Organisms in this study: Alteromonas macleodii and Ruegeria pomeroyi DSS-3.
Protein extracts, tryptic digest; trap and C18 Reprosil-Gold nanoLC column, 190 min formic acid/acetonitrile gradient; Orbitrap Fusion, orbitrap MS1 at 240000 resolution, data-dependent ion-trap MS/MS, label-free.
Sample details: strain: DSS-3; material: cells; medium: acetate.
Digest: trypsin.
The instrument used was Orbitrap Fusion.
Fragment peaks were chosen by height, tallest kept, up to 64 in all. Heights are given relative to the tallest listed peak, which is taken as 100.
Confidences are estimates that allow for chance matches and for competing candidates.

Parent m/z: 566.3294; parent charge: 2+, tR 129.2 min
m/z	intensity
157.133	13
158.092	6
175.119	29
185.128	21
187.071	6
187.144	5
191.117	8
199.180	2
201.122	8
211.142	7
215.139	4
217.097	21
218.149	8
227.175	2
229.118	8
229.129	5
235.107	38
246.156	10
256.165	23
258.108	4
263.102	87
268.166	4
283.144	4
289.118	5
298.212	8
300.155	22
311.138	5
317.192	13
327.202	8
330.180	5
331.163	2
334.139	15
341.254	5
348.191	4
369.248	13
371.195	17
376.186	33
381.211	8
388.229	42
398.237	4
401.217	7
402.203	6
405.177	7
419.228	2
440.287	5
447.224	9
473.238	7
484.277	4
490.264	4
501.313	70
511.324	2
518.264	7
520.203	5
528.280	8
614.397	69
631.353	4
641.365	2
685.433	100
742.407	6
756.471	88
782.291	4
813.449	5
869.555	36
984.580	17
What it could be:
- FDLAALIAAAR | 0.99
PTMs: none; Formula: C52H86N14O14; Calculated mass: 1130.6448 Da; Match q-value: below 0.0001; Protein: Carbamoyl phosphate synthase small chain (carA, Q5LTN6); Location: 146-156; Protein's organism: Ruegeria pomeroyi; Measured neutral mass: 1130.644 Da
Explained peaks:
157.133	13	int. LA-CO
158.092	6	y1-NH3
175.119	29	y1
185.128	21	int. LA
187.071	6	unknown
187.144	5	unknown
191.117	8	unknown
199.180	2	int. LI-CO
201.122	8	int. DL-CO
211.142	7	unknown
215.139	4	unknown
217.097	21	unknown
218.149	8	unknown
227.175	2	int. LI
229.118	8	int. DL
229.129	5	y2-NH3
235.107	38	a2
246.156	10	y2
256.165	23	int. LAA
258.108	4	unknown
263.102	87	b2
268.166	4	unknown
283.144	4	unknown
289.118	5	unknown
298.212	8	int. ALI
300.155	22	int. DLA
311.138	5	unknown
317.192	13	y3
327.202	8	int. IAAA
330.180	5	unknown
331.163	2	unknown
334.139	15	unknown
341.254	5	unknown
348.191	4	a3
369.248	13	int. LAAL
371.195	17	int. DLAA
376.186	33	b3
381.211	8	unknown
388.229	42	y4
398.237	4	unknown
401.217	7	unknown
402.203	6	unknown
405.177	7	unknown
419.228	2	a4
440.287	5	unknown
447.224	9	b4
473.238	7	unknown
484.277	4	y10-NH3(2+)
490.264	4	a5
501.313	70	y5
511.324	2	unknown
518.264	7	b5
520.203	5	unknown
528.280	8	unknown
614.397	69	y6
631.353	4	unknown
641.365	2	unknown
685.433	100	y7
742.407	6	unknown
756.471	88	y8
782.291	4	unknown
813.449	5	unknown
869.555	36	y9
984.580	17	y10
Further peaks fit a co-eluting peptide: FDAGEFDVATIFYAK (3+, m/z 565.27): y2 218.149, b3 334.139, y3 381.211, b5 520.203, y4 528.280, y5 641.365, y6 742.407, y7 813.449